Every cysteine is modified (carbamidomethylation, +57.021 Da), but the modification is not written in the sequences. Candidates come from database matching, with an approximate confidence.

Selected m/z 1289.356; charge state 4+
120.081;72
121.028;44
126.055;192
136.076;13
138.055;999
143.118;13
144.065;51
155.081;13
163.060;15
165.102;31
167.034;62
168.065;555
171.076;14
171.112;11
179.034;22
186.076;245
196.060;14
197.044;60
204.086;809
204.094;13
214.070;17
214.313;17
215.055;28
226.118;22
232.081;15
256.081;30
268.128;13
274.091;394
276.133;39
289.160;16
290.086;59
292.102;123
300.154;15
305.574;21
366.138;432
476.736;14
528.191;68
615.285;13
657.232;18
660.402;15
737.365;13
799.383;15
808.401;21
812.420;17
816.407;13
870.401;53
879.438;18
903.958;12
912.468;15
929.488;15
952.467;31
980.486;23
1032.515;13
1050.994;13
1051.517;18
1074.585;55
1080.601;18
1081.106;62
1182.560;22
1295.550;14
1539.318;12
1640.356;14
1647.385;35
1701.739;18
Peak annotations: no ion series assigned
Possible identities: no confident match

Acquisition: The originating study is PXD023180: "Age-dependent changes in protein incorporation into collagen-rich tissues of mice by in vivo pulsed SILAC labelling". The sample material stems from Mus musculus. The sample: treatment: pulsed SILAC heavy lysine diet. The sample was digested using trypsin. Fragmentation by HCD.